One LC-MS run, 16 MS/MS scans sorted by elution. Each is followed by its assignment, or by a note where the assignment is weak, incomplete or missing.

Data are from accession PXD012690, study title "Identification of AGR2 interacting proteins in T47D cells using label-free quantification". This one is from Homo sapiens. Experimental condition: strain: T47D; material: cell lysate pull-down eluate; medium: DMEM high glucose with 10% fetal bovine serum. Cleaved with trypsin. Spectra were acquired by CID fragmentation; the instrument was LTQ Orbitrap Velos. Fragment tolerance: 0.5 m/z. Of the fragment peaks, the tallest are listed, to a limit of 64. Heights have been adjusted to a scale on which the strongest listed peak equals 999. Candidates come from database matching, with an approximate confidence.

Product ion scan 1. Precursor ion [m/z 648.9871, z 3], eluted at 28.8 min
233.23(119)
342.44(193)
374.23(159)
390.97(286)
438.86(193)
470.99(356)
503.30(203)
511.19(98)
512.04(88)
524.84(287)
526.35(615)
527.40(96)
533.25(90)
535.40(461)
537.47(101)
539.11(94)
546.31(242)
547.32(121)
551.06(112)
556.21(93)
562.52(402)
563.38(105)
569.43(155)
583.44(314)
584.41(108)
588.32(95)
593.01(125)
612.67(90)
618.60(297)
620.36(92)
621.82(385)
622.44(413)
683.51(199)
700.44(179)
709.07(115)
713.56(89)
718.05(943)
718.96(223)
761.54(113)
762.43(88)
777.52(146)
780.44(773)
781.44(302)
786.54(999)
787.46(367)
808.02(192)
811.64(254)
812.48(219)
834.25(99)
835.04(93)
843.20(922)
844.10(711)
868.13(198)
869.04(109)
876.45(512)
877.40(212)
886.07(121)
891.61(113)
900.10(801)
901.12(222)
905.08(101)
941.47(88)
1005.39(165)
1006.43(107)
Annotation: 546.31 is y5, 683.51 is y6, 342.44 is y6²⁺, 780.44 is y7, 390.97 is y7²⁺, 470.99 is y8²⁺, 535.40 is y9²⁺, 593.01 is y10²⁺, 718.05 is y12²⁺, 786.54 is y13²⁺, 524.84 is y13³⁺, 562.52 is y14³⁺, 374.23 is b3, 511.19 is b4, 761.54 is b6, 876.45 is b7, 438.86 is b7²⁺, 1005.39 is b8, 503.30 is b8²⁺, 583.44 is b9²⁺, 700.44 is b11²⁺, 808.02 is b13²⁺, 843.20 is y14²⁺ or b14²⁺, 781.44 is y7 M+1, 877.40 is b7 M+1, 1006.43 is b8 M+1
Peptide call: M[Oxidation]IIHHLDEC[Carbamidomethyl]PHSQALK [99%]
Modifications: oxidation on M1 and carbamidomethylation on C9
Stretches of unproven order: M1-I2, H5-L6, S12-Q13, A14-K16

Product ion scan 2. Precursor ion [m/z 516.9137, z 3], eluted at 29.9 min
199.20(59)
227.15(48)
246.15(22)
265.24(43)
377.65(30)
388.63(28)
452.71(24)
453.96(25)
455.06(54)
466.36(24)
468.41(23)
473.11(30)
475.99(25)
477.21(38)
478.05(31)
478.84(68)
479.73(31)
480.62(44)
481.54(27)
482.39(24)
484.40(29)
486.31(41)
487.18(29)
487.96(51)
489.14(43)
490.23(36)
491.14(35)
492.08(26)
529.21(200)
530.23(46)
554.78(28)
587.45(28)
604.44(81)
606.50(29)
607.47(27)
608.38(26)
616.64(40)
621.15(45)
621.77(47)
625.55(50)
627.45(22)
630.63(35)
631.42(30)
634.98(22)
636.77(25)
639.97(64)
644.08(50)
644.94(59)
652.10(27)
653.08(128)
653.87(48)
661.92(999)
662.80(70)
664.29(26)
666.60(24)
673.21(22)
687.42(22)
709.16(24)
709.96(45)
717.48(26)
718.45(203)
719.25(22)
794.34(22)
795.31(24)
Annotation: 246.15 is y2, 529.21 is y5, 604.44 is y11²⁺, 661.92 is y12²⁺, 718.45 is y13²⁺, 227.15 is b2, 795.31 is b7, 653.08 is y12-H2O²⁺ or y12-NH3²⁺, 530.23 is y5 M+1
Peptide call: ILDNTSEPQPGEAR + a sodium ion in place of a proton (+21.982 Da) (site open) [90%]

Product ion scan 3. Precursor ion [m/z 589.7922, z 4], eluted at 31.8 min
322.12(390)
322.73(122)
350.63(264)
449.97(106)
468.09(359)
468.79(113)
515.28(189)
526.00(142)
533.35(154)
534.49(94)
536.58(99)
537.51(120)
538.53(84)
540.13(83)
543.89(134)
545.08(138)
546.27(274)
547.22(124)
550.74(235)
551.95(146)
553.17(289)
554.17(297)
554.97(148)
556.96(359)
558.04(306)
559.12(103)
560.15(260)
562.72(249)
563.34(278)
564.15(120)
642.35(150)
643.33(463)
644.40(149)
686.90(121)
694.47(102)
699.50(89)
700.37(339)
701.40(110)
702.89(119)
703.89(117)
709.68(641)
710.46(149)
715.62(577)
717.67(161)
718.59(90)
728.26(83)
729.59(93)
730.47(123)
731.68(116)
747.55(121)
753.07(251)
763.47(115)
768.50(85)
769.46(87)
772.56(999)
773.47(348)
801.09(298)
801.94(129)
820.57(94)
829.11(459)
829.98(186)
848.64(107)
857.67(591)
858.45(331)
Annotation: 546.27 is y5, 643.33 is y6, 322.12 is y6²⁺, 700.37 is y7, 536.58 is y10²⁺, 715.62 is y19³⁺, 769.46 is b6, 772.56 is b13²⁺, 829.11 is b14²⁺, 857.67 is b15²⁺, 547.22 is y5 M+1, 644.40 is y6 M+1, 701.40 is y7 M+1
Peptide call: VLQHYQESDKGEELGPGNVQ[Deamidated]K [55%] / VLQHYQESDKGEELGPGN[Deamidated]VQK [40%]

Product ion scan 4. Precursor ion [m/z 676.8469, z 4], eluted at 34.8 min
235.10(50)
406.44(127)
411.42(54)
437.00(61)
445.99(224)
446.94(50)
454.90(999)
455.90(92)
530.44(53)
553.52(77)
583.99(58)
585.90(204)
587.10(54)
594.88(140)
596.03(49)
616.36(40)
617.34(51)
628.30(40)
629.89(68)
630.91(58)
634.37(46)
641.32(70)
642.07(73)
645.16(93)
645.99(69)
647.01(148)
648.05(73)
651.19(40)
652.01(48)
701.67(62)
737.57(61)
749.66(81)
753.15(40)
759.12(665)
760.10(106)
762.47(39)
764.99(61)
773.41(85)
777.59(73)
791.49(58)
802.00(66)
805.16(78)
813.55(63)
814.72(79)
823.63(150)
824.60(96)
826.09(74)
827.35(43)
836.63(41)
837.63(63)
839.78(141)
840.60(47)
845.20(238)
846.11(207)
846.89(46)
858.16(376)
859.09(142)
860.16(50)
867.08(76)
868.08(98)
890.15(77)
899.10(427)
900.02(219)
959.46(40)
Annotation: 406.44 is y7²⁺, 454.90 is y8²⁺, 594.88 is y10²⁺, 777.59 is y13²⁺, 839.78 is y21³⁺, 641.32 is b6, 645.16 is b11²⁺, 759.12 is b13²⁺, 823.63 is b14²⁺, 899.10 is b15²⁺, 773.41 is b20³⁺
Peptide call: TSNKPLM[Oxidation]IIHHLDEC[Trioxidation]PHSQALKK [90%]
Modifications: oxidation on M7 and trioxidation on C15
Stretches of unproven order: T1-S2, N3-L6, M7-H10, L12-D13, H17-A20, L21-K23

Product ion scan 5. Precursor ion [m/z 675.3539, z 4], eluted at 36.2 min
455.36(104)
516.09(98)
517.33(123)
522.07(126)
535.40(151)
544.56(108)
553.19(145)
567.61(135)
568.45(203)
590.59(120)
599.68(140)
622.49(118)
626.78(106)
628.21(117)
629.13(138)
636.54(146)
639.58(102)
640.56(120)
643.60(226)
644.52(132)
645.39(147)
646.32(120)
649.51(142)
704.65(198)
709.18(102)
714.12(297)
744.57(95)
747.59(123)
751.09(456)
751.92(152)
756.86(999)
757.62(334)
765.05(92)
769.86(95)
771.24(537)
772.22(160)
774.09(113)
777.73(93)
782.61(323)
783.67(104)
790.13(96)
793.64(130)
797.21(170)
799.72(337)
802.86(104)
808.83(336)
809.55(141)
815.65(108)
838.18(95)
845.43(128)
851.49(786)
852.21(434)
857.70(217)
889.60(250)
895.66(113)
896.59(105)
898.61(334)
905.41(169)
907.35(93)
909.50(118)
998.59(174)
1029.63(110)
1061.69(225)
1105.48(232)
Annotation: 909.50 is y8, 714.12 is y12²⁺, 782.61 is y13²⁺, 1029.63 is y17²⁺, 756.86 is y19³⁺, 799.72 is y20³⁺, 998.59 is b9, 568.45 is b10²⁺, 751.09 is b13²⁺, 815.65 is b14²⁺, 895.66 is b15²⁺, 771.24 is b20³⁺, 808.83 is b21³⁺
Peptide call: TSNKPLMIIHHLDEC[Carbamidomethyl]PHSQ[Deamidated]ALKK [85%]
Modifications: carbamidomethylation on C15 and deamidation on Q19
Stretches of unproven order: T1-N3, P5-L6, M7-I9, L12-D13, P16-A20

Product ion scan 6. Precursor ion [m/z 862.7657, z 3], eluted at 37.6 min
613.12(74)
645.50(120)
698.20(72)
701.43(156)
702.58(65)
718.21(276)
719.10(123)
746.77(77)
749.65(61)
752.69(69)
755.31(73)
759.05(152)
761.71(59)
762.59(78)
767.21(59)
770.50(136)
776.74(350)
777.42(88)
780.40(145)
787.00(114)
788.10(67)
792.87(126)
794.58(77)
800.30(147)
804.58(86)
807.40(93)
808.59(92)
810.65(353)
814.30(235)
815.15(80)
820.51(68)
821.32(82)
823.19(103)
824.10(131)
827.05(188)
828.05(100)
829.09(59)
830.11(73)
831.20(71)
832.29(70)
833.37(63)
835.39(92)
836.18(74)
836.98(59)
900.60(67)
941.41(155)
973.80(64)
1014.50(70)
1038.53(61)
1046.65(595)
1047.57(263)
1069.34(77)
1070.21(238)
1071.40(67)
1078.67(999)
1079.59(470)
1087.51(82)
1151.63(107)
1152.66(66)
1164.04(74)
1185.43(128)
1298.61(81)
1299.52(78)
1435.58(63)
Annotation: 941.41 is y8, 1185.43 is y10, 1298.61 is y11, 1435.58 is y12, 718.21 is y12²⁺, 787.00 is y13²⁺, 1078.67 is y18²⁺, 800.30 is y20³⁺, 1014.50 is b9, 1151.63 is b10, 701.43 is b12²⁺, 759.05 is b13²⁺, 1164.04 is b20²⁺, 776.74 is b20³⁺, 814.30 is b21³⁺ or b14-H2O²⁺, 823.19 is b14²⁺ or y21-H2O³⁺, 1152.66 is b10 M+1, 1299.52 is y11 M+1
Peptide call: TSNKPLM[Oxidation]IIHHLDEC[Carbamidomethyl]PHSQ[Deamidated]ALK [70%]

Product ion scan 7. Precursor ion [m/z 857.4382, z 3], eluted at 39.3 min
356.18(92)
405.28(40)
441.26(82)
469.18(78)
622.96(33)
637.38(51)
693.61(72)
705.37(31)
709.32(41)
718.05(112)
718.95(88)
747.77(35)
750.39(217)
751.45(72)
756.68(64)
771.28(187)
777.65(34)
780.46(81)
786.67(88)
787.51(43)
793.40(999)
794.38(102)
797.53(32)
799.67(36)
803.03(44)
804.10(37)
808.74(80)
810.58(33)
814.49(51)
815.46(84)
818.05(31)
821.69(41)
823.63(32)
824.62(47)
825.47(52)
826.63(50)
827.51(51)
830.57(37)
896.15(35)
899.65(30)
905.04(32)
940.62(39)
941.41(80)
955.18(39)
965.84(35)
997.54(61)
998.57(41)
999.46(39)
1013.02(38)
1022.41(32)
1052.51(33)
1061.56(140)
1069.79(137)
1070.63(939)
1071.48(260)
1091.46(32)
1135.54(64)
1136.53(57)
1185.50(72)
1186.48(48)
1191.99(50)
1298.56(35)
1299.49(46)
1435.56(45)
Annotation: none made
Peptide call: no peptide assigned

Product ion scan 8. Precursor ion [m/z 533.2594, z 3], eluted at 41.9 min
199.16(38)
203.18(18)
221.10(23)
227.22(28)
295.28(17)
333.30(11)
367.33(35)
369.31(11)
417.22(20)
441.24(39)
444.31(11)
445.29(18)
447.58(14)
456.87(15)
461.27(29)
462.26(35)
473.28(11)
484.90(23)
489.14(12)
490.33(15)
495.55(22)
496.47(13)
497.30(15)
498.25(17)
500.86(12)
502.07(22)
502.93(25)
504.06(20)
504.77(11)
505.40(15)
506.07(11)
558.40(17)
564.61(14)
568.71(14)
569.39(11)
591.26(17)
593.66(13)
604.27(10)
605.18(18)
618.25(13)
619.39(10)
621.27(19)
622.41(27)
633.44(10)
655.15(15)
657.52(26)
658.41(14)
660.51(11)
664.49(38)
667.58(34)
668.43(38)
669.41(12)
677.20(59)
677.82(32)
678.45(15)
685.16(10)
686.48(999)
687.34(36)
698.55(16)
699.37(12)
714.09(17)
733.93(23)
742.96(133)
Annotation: 462.26 is y4, 622.41 is y11²⁺, 686.48 is y13²⁺, 742.96 is y14²⁺, 227.22 is b2, 199.16 is a2
Peptide call: ILGADTSVDLEETGR plus a sodium ion in place of a proton (+21.982 Da), site not determined [90%]

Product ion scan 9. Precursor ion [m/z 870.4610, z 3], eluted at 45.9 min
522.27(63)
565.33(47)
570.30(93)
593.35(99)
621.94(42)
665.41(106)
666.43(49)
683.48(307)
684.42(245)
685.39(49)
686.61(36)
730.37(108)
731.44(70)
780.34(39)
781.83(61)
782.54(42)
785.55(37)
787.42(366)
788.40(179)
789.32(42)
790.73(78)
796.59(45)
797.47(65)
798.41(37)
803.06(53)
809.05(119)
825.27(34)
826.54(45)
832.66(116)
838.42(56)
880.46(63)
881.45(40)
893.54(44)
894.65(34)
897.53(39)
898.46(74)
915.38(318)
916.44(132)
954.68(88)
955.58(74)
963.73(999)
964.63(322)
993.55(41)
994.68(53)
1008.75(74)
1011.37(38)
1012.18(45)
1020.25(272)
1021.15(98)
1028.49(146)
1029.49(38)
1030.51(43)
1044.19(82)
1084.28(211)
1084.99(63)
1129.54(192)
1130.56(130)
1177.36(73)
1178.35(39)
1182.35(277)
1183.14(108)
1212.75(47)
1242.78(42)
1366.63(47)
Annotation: 522.27 is y4, 593.35 is y5, 730.37 is y6, 787.42 is y7, 915.38 is y8, 1028.49 is y9, 1129.54 is y10, 565.33 is y10²⁺, 1242.78 is y11, 963.73 is y17²⁺, 1020.25 is y18²⁺, 1084.28 is y19²⁺, 1212.75 is y22²⁺, 809.05 is y22³⁺, 832.66 is y23³⁺, 570.30 is b6, 683.48 is b7, 893.54 is b9, 1366.63 is b13, 1008.75 is b19²⁺, 1044.19 is b20²⁺, 1182.35 is b22²⁺, 898.46 is y8-NH3, 954.68 is y17-H2O²⁺, 665.41 is b7-H2O, 788.40 is y7 M+1, 916.44 is y8 M+1, 1029.49 is y9 M+1, 1130.56 is y10 M+1
Peptide call: IAAGEKIPLSQEEITLQGHAFEAR via the M+1 peak [90%]
Modifications: none
Stretches of unproven order: A3-E5, P8-L9, S10-E13, F21-E22, A23-R24

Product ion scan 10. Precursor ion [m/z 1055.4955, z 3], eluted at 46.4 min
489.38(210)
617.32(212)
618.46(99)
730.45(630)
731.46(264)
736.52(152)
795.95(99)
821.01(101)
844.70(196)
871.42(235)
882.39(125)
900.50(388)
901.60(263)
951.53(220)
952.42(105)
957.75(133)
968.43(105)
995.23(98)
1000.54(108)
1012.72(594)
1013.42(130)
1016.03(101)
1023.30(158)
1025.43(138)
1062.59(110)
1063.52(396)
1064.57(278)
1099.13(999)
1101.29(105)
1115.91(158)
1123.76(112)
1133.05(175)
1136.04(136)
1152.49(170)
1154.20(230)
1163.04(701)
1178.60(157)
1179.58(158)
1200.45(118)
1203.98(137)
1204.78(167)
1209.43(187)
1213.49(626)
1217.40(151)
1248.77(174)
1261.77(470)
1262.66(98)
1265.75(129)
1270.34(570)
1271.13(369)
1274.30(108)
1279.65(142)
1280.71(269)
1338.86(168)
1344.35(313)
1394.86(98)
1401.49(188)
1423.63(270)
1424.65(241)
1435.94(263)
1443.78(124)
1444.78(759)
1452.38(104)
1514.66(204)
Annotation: 489.38 is y4, 731.46 is y6, 901.60 is y8, 1179.58 is y10, 1280.71 is y11, 821.01 is y15²⁺, 1063.52 is y19²⁺, 1099.13 is y20²⁺, 1163.04 is y21²⁺, 1213.49 is y22²⁺, 1344.35 is y24²⁺, 1401.49 is y25²⁺, 1444.78 is y26²⁺, 968.43 is b8, 1274.30 is b23²⁺, 1338.86 is b24²⁺, 1452.38 is b26²⁺, 1204.78 is y22-H2O²⁺, 1261.77 is y23-H2O²⁺
Peptide call: FESNFNTQATNRNTDGSTDYGILQ[Deamidated]INSR [35%] / FESNFNTQATNRN[Deamidated]TDGSTDYGILQINSR [30%] / FESNFNTQATN[Deamidated]RNTDGSTDYGILQINSR [15%] / FESNFNTQ[Deamidated]ATNRNTDGSTDYGILQINSR [5%]

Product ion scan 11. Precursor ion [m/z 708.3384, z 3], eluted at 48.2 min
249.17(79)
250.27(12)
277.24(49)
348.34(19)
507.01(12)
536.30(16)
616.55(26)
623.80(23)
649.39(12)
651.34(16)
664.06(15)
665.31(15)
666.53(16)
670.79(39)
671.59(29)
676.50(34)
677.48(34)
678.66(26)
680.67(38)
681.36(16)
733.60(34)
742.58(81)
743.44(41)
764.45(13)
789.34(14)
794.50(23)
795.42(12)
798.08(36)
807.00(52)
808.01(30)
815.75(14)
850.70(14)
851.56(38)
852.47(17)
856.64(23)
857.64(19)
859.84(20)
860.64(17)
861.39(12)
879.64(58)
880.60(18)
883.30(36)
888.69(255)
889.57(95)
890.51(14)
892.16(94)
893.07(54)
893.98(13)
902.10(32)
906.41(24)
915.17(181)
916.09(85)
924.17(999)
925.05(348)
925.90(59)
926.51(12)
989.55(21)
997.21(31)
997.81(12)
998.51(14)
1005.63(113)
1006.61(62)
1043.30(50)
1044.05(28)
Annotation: 742.58 is y13²⁺, 807.00 is y14²⁺, 888.69 is y15²⁺, 924.17 is y16²⁺, 1005.63 is y17²⁺, 277.24 is b2, 623.80 is b11²⁺, 794.50 is b14²⁺, 851.56 is b15²⁺, 915.17 is y16-H2O²⁺, 249.17 is a2
Peptide call: LYAYEPADTALLLDNM[Oxidation]KK and a calcium ion in place of two protons (+37.947 Da), position not fixed by the fragments [90%]

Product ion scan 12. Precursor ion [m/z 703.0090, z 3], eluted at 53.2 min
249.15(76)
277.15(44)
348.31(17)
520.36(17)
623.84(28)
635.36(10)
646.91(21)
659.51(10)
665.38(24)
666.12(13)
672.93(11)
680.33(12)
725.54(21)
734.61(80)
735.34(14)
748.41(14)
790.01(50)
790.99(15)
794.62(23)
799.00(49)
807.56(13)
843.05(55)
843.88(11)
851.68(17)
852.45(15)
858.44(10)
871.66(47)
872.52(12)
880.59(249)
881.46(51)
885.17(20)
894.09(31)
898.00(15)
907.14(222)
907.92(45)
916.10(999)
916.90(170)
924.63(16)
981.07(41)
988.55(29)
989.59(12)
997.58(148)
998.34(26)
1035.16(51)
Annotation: 734.61 is y13²⁺, 799.00 is y14²⁺, 880.59 is y15²⁺, 916.10 is y16²⁺, 997.58 is y17²⁺, 665.38 is y17³⁺, 277.15 is b2, 623.84 is b11²⁺, 794.62 is b14²⁺, 981.07 is b17²⁺, 725.54 is y13-H2O²⁺, 790.01 is y14-H2O²⁺, 907.14 is y16-H2O²⁺, 988.55 is y17-H2O²⁺, 249.15 is a2
Peptide call: LYAYEPADTALLLDNMKK and a calcium ion in place of two protons (+37.947 Da), position not fixed by the fragments [90%]

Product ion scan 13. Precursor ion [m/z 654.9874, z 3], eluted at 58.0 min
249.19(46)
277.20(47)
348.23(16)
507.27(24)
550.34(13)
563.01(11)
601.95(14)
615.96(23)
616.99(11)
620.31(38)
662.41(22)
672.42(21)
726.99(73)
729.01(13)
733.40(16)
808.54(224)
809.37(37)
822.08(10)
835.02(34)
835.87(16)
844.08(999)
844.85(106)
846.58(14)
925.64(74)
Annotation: 507.27 is y4, 620.31 is y5, 733.40 is y6, 726.99 is y13²⁺, 808.54 is y14²⁺, 844.08 is y15²⁺, 925.64 is y16²⁺, 277.20 is b2, 348.23 is b3, 662.41 is b5, 615.96 is b11²⁺, 672.42 is b12²⁺, 249.19 is a2
Peptide call: LYAYEPADTALLLDNMK + a sodium ion in place of a proton (+21.982 Da) (site open) [90%]

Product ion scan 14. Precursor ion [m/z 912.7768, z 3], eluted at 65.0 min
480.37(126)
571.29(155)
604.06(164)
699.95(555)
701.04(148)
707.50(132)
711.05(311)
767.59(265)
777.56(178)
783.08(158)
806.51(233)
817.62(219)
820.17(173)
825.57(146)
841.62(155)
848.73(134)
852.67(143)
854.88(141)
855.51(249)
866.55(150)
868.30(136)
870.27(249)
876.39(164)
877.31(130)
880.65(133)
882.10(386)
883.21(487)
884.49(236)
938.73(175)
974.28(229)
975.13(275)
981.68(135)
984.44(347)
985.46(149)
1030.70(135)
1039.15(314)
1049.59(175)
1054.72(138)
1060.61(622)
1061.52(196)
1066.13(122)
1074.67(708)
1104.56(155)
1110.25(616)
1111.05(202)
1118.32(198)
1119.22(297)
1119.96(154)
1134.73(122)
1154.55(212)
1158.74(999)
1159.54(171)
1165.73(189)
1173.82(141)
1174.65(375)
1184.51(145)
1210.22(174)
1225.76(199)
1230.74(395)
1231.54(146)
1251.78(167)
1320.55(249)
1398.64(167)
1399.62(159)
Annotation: 1054.72 is y8, 806.51 is y13²⁺, 882.10 is y14²⁺, 938.73 is y15²⁺, 1060.61 is y17²⁺, 1110.25 is y18²⁺, 1158.74 is y19²⁺, 1251.78 is y21²⁺
Peptide call: YAGEPVPFIEPPESFEFYAQQLR with a sodium ion in place of a proton (+21.982 Da) (unlocalised) [40%]

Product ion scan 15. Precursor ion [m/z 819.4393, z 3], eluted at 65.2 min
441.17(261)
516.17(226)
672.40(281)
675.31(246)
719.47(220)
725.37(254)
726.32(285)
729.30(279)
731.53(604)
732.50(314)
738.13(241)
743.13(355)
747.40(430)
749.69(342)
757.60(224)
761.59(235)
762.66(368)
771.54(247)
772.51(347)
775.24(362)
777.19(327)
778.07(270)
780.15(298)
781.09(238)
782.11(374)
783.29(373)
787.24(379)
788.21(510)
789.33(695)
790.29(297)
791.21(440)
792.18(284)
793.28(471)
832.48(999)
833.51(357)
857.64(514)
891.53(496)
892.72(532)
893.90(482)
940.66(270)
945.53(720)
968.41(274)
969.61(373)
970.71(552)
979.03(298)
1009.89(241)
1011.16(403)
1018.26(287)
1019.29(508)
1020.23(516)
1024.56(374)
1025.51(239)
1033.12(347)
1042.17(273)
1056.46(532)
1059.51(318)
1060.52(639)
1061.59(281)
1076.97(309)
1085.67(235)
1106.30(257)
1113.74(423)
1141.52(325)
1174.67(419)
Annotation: 516.17 is y4, 672.40 is y6, 857.64 is y8, 1059.51 is y10, 969.61 is y18²⁺, 1076.97 is b20²⁺, 1141.52 is b21²⁺, 1042.17 is y19-H2O²⁺
Peptide call: LLQ[Deamidated]YSDALEHLLTTGQGVVLER [40%] / LLQYSDALEHLLTTGQGVVLER via the M+1 peak [15%] / LLQYSDALEHLLTTGQ[Deamidated]GVVLER [10%]

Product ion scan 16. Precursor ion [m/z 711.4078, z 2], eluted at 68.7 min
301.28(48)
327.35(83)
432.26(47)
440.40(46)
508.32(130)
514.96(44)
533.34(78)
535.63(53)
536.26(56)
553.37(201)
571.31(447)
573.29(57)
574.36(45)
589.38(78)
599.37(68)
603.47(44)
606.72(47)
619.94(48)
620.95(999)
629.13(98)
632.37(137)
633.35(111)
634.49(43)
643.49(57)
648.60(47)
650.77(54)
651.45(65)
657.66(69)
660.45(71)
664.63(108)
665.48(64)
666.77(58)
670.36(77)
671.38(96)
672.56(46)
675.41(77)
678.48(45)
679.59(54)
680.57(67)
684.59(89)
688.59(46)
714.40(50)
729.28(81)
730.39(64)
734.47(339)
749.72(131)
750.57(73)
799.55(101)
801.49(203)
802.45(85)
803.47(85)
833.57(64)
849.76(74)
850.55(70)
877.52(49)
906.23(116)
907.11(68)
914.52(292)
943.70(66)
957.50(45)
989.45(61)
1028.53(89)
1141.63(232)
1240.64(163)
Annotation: 508.32 is y4, 734.47 is y6, 833.57 is y7, 589.38 is b5, 801.49 is b7, 914.52 is b8, 1028.53 is b9, 1141.63 is b10, 1240.64 is b11, 571.31 is b5-H2O, 670.36 is b6-H2O, 671.38 is b6-NH3, 672.56 is b6-NH3 M+1, 802.45 is b7 M+1
Peptide call: LAEQFVLLNLVY [99%]
Modifications: none
Stretches of unproven order: L1-F5